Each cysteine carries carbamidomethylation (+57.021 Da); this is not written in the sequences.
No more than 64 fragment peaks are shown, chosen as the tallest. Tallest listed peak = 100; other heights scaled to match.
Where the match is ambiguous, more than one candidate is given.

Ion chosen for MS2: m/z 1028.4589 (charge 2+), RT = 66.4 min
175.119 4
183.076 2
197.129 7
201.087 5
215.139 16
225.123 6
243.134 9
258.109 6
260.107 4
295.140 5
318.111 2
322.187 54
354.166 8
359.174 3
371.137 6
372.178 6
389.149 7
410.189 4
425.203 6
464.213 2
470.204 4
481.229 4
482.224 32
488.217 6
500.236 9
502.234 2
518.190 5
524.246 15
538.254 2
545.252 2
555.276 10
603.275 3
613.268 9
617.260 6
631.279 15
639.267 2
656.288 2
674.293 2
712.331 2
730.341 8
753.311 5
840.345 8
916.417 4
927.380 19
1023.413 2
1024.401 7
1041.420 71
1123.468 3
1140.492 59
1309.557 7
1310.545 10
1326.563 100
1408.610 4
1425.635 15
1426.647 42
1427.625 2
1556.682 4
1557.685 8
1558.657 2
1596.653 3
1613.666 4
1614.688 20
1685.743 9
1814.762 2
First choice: EIEAGMVWVNSSNDSDFR (confident, 99%)
Modified residues: none | Chemical formula: C87H130N24O32S | Monoisotopic mass: 2054.9004 Da | Explained intensity: 76% | Bond coverage: 14 of 17 | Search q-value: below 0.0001 | Protein: aldehyde dehydrogenase (NAD(+)) (SMACR_06449, A0A8S8ZH80) | Residues: 493-510 | Observed mass: 2054.903 Da
Fragment matches:
175.119 4 y1
183.076 2 internal EA-H2O
197.129 7 none
201.087 5 internal EA
215.139 16 a2
225.123 6 b2-H2O
243.134 9 b2
258.109 6 internal EAG
260.107 4 internal AGM
295.140 5 none
318.111 2 none
322.187 54 y2
354.166 8 b3-H2O
359.174 3 internal AGMV
371.137 6 none
372.178 6 b3
389.149 7 internal EAGM
410.189 4 none
425.203 6 b4-H2O
464.213 2 none
470.204 4 none
481.229 4 none
482.224 32 b5-H2O
488.217 6 none
500.236 9 b5
502.234 2 none
518.190 5 none
524.246 15 y4
538.254 2 none
545.252 2 none
555.276 10 none
603.275 3 none
613.268 9 b6-H2O
617.260 6 none
631.279 15 b6
639.267 2 y5
656.288 2 none
674.293 2 none
712.331 2 b7-H2O
730.341 8 b7
753.311 5 y6
840.345 8 y7
916.417 4 b8
927.380 19 y8
1023.413 2 y9-H2O
1024.401 7 y9-NH3
1041.420 71 y9
1123.468 3 y10-NH3
1140.492 59 y10
1309.557 7 y11-NH3
1310.545 10 none
1326.563 100 y11
1408.610 4 y12-NH3
1425.635 15 y12
1426.647 42 none
1427.625 2 none
1556.682 4 y13
1557.685 8 y13 iso1
1558.657 2 none
1596.653 3 y14-NH3
1613.666 4 none
1614.688 20 none
1685.743 9 none
1814.762 2 none

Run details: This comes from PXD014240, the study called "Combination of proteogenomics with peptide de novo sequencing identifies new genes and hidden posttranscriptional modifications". Sample from Sordaria macrospora. Recorded for this sample: strain: R19027 (wild type); genotype: wild type; genome: PRJNA391581; material: mycelium; time: 7 days; medium: BMM liquid medium; method: trypsin digestion, pH 8. Digested with trypsin.